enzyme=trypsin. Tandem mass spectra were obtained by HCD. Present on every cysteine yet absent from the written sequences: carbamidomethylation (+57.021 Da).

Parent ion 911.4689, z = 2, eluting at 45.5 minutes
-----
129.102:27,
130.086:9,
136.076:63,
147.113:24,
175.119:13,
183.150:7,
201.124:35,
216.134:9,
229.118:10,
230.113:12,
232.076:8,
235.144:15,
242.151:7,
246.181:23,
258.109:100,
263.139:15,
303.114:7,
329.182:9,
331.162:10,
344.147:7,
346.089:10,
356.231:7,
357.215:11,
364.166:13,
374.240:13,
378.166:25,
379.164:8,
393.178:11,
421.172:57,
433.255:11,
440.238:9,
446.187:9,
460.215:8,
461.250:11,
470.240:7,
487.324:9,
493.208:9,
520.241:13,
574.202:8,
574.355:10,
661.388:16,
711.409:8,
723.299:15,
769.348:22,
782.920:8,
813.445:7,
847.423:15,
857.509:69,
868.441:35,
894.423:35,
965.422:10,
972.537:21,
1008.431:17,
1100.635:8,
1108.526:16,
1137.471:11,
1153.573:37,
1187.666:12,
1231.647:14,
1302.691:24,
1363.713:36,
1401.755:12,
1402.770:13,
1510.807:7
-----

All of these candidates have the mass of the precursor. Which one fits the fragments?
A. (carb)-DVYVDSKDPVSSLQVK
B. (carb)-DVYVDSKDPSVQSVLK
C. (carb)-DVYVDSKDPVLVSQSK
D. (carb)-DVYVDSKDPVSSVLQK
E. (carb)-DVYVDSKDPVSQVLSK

(carb)-DVYVDSKDPVSSLQVK, choice A. Ion matches (b and y): 17 for A, 13 for B, 13 for C, 15 for D and 14 for E.

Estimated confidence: 99%
What each peak is:
m/z 129.102: y1-H2O
m/z 130.086: y1-NH3
m/z 136.076: immonium Y
m/z 147.113: y1
m/z 201.124: internal-SL
m/z 216.134: internal-SK
m/z 230.113: a2
m/z 235.144: internal-VY-CO
m/z 242.151: internal-LQ
m/z 246.181: y2
m/z 258.109: b2
m/z 263.139: internal-VY
m/z 329.182: internal-SLQ
m/z 331.162: internal-DSK
m/z 356.231: y3-H2O
m/z 357.215: y3-NH3
m/z 374.240: y3
m/z 378.166: internal-YVD
m/z 393.178: a3
m/z 421.172: b3
m/z 446.187: internal-DSKD
m/z 487.324: y4
m/z 520.241: b4
m/z 574.355: y5
m/z 661.388: y6
m/z 782.920: y14^2
m/z 857.509: y8
m/z 965.422: b8
m/z 972.537: y9
m/z 1100.635: y10
m/z 1187.666: y11
m/z 1302.691: y12
m/z 1401.755: y13
m/z 1402.770: y13 iso1